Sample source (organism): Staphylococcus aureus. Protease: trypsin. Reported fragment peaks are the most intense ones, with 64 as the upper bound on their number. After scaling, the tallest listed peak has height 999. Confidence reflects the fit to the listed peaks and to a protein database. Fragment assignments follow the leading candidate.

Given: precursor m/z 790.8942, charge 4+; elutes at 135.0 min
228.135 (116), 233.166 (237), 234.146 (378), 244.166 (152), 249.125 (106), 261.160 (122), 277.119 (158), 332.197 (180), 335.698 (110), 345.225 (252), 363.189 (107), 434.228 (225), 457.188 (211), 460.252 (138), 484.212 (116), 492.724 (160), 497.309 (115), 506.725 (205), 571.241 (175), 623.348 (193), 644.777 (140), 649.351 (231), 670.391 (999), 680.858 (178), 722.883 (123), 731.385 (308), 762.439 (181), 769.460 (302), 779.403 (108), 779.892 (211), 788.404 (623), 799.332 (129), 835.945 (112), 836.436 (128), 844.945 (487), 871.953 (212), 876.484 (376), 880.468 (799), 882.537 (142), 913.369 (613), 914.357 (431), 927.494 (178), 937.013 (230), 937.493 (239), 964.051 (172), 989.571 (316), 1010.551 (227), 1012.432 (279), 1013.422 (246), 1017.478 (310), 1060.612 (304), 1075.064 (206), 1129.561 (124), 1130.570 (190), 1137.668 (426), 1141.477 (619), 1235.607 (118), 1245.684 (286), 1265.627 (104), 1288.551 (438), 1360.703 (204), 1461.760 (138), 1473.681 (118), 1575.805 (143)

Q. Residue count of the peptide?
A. Its length is 29 residues.

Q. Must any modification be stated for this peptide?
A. No modifications to list.

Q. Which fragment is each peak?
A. 228.14 internal IN | 233.17 internal FI-CO | 234.15 y2 | 249.13 internal EF-CO | 261.16 internal FI | 277.12 internal EF | 332.20 internal FIA | 363.19 y3 | 434.23 y4 | 457.19 b8++ | 506.73 b9++ | 571.24 b10++ | 623.35 y12++ | 644.78 b11++ | 649.35 y6 | 680.86 y13++ | 731.39 y14++ | 762.44 y7 | 779.40 y15-H2O++ | 779.89 y15-NH3++ | 788.40 y15++ | 799.33 b7 | 835.95 y16-H2O++ | 836.44 y16-NH3++ | 844.95 y16++ | 871.95 y17-NH3++ | 876.48 y8 | 880.47 y17++ | 913.37 b8 | 937.01 y18++ | 989.57 y9 | 1010.55 y19++ | 1012.43 b9 | 1060.61 y10 | 1075.06 y20++ | 1141.48 b10 | 1245.68 y12 | 1288.55 b11 | 1360.70 y13 | 1461.76 y14 | 1575.81 y15

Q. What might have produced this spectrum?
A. MIDHGMNNVEFIAINTDGQALNLSKAESK - confident

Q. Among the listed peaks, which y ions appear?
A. y2, y3, y4, y6, y7, y8, y9, y10, y12, y13, y14, y15, y16, y17, y18, y19 and y20.